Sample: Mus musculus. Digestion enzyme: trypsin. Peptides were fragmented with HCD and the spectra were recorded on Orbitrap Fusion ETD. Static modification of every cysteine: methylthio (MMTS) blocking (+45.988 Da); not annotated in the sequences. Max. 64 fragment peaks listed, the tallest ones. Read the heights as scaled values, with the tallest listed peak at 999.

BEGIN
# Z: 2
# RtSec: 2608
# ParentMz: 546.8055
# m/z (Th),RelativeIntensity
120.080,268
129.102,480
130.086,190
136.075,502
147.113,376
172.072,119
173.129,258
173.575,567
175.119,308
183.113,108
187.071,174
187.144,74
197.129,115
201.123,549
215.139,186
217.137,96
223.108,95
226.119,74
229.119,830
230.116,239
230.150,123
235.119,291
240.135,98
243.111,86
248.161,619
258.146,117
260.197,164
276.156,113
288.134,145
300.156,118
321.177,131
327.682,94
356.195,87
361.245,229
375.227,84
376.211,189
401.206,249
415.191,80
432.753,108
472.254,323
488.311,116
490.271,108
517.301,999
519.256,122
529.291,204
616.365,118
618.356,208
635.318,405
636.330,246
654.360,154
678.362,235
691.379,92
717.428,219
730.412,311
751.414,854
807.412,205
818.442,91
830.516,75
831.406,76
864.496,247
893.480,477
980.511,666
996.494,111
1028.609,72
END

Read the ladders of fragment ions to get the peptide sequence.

The precursor is at m/z 546.8055, its charge is 2+, and its neutral mass is 1091.596 Da.

Here is the y series, read from the C-terminus and starting from water plus a proton (19.018):
y1 147.113: +128.095 = K
y3 321.177: +174.064 = a gap consistent with S + S
y5 517.301: +196.124 = a gap that fits P + V (order open)
y6 654.360: +137.059 = H
y7 751.414: +97.054 = P
y8 864.496: +113.082 = L/I
MH+ - last y ion: 228.11 = a gap that fits D + L/I, or E + V, or M + P (order open)

From these steps alone: {228.11}LPH{196.124}{174.064}K. Read L as L or I.

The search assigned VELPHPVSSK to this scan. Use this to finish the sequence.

228.11: VE, 228.111 by calculation
196.124: PV, 196.121 by calculation
174.064: SS, 174.064 by calculation
Its calculated mass is 1091.598 Da, and the precursor gives 1091.596.

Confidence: 99%
Peak annotations:
y1-H2O 129.102
y1-NH3 130.086
y1 147.113
a2 201.123
b2 229.119
y3 321.177
y6++ 327.682
y7++ 376.211
y8++ 432.753
y5 517.301
y6 654.360
y7 751.414
y8 864.496